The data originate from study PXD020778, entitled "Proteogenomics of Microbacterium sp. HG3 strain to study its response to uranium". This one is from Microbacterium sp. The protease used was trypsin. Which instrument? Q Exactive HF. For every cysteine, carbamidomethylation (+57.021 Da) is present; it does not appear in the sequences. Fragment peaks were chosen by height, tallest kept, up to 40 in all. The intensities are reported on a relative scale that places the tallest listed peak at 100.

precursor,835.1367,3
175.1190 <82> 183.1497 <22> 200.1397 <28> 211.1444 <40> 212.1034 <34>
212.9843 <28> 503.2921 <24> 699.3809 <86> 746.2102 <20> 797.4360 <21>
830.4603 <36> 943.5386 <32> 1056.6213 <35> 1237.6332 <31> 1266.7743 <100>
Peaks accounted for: 175.1190 is y(1)+; 503.2921 is y(4)+; 830.4603 is y(7)+; 943.5386 is y(8)+; 1056.6213 is y(9)+; 1266.7743 is y(11)+; 699.3809 is b(7)+; 1237.6332 is b(13)+; 183.1497 is int(PL-CO); 211.1444 is int(PL); 212.1034 is int(PN)
Best hit: RALATADPNAGQAPLIIDVLSQLR
Probability correct: 90%
Formula: C109H187N33O34
Monoisotopic mass: 2502.3918 Da
Cleavages seen: 7 of 23
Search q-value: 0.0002